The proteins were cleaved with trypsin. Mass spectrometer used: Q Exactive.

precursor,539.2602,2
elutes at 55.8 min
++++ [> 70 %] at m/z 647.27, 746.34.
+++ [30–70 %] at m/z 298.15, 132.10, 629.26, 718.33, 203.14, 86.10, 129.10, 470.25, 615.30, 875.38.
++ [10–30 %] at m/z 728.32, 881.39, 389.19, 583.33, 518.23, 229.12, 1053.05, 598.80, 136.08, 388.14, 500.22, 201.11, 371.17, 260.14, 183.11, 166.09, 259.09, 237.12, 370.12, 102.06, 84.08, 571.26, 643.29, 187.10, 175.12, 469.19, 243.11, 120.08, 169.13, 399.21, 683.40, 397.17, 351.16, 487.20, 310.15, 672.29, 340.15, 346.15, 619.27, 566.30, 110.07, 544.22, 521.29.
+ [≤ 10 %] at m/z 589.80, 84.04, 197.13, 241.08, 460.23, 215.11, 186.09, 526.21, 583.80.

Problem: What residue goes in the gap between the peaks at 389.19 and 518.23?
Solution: A residue mass of 129.04, that of glutamate (E), matches the observed gap of 129.04.

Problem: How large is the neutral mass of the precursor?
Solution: Applying (m/z − 1.00728) × 2 yields 1076.506 Da.

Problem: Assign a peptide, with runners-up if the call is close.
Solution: MKEEEVEAL, probability 99%

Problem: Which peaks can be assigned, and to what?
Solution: 647.27 = b5; 746.34 = b6; 132.10 = y1; 629.26 = b5-H2O; 203.14 = y2; 86.10 = Imm-L/I; 875.38 = b7; 389.19 = b3; 518.23 = b4; 388.14 = internal-EEE; 500.22 = b4-H2O; 371.17 = b3-H2O; 260.14 = b2; 370.12 = internal-EEE-H2O; 102.06 = Imm-E; 84.08 = Imm-K-NH3; 487.20 = internal-EEEV; 84.04 = Imm-E-H2O

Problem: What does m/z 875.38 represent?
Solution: m/z: 875.38 | Ion: b7 | Description: the first 7 residues (MKEEEVE), charge 1+

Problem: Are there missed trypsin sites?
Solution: Yes, 1; the enzyme did not cut after K2.

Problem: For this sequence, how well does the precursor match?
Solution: Against the calculated m/z of 539.2603, the error is -0.1 ppm.